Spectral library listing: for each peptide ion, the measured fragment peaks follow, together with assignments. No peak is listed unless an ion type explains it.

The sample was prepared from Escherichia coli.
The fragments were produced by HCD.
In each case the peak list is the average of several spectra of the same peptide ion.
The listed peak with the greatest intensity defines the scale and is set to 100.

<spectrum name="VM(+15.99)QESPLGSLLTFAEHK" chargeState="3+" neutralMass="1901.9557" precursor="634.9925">
<mz_values>101.071 102.055 110.072 120.081 129.103 130.087 147.113 173.129 183.114 185.093 187.145 197.130 199.180 201.124 215.140 227.177 240.100 247.111 249.125 258.110 266.164 267.110 268.166 276.102 284.172 320.163 345.144 375.170 395.203 484.253 527.244 573.237 574.232 591.244 631.324 732.367 845.454 927.436 1102.604</mz_values>
<intensity_values>20 18 57 100 54 31 36 19 13 11 11 10 18 14 16 9 10 22 10 9 17 9 8 11 55 10 10 12 11 24 10 20 9 21 29 40 27 9 15</intensity_values>
<ann>"Q immonium" "E immonium" "H immonium" "F immonium" "y1-H2O" "y1-NH3" "y1" "internal SL-CO" "b2-CH4SO" "internal SP" "internal LT-CO" "internal LT-H2O" "internal LL-CO" "internal SL" "internal LT" "internal LL" "internal QE-H2O" "b2" "internal TF" "internal QE" "y2-H2O" "internal EH" "internal PLG" "internal M(+15.99)Q" "y2" "internal TFA" "internal QES" "b3" "y3-H2O" "y4" "b5-CH4SO" "b5-H2O" "b5-H2O 13C" "b5" "y5" "y6" "y7" "b9-H2O" "y10"</ann>
</spectrum>
Estimated probability: 0.99